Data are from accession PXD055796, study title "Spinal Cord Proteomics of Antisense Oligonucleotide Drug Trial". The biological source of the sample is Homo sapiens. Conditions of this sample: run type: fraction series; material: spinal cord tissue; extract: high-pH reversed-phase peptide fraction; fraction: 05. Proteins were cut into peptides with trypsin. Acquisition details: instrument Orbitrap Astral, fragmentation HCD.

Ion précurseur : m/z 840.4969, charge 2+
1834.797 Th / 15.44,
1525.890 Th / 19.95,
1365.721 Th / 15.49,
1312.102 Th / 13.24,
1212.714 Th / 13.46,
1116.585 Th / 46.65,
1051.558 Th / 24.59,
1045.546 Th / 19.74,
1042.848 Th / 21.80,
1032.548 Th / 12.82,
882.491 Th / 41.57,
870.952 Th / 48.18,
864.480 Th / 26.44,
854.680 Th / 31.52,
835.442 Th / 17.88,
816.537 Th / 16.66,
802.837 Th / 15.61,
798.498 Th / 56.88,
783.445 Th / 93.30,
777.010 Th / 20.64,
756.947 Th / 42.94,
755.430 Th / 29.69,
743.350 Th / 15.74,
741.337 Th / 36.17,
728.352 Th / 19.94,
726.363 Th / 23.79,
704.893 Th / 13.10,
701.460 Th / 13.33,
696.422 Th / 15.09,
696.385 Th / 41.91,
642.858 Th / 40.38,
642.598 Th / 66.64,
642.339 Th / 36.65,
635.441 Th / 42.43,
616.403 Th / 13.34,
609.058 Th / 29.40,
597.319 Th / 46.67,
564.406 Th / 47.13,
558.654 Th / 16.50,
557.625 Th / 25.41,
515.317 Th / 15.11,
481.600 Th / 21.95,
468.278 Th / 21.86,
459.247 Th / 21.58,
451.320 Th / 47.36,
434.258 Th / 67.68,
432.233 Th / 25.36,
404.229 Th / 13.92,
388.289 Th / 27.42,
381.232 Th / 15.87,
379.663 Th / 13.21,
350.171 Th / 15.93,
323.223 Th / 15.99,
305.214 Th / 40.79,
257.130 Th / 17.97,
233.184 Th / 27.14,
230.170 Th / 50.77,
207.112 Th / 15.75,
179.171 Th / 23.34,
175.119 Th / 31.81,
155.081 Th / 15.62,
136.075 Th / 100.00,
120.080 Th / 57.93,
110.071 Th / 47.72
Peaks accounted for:
| m/z | ion |
|---|---|
| 451.320 | y1 |
| 564.406 | y2 |
| 635.441 | y3 |
| 798.498 | y4 |
| 1212.714 | y8 |
| 468.278 | b1 |
| 597.319 | b2 |
| 696.385 | b3 |
| 882.491 | b5 |
| 1045.546 | b6 |
| 1116.585 | b7 |
| 864.480 | b5-18 |
| 350.171 | int(SVY) |
| 136.075 | immonium Y |
| 305.214 | whole tag |
What it could be:
1) [+304.2071]-YEVSVYALK[+304.2071] - firm, 99%
Calculated monoisotopic mass: 1678.9791 Da; Explained intensity: 31%; Bonds covered: 7 of 8; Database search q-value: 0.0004; From protein: Fibronectin (FN1, P02751); Position in protein: 1879-1887; Species: Homo sapiens; Order taken from the database: S4-V5